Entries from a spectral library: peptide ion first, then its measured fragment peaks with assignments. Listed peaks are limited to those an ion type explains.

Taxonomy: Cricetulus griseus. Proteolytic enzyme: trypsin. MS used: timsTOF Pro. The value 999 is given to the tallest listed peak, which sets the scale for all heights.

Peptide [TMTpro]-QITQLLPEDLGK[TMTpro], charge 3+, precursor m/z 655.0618
342.130, 142 internal PED
405.274, 95 a1
433.275, 487 b1
451.319, 102 y1
508.340, 481 y2
546.355, 458 b2
621.419, 184 y3
629.394, 305 b3-H2O
647.401, 465 b3
736.449, 308 y4
747.466, 198 a4
757.448, 173 b4-H2O
775.460, 999 b4
860.551, 151 a5
865.493, 225 y5
888.546, 415 b5
962.545, 439 y6
1001.619, 120 b6
Conf.: very high, 99%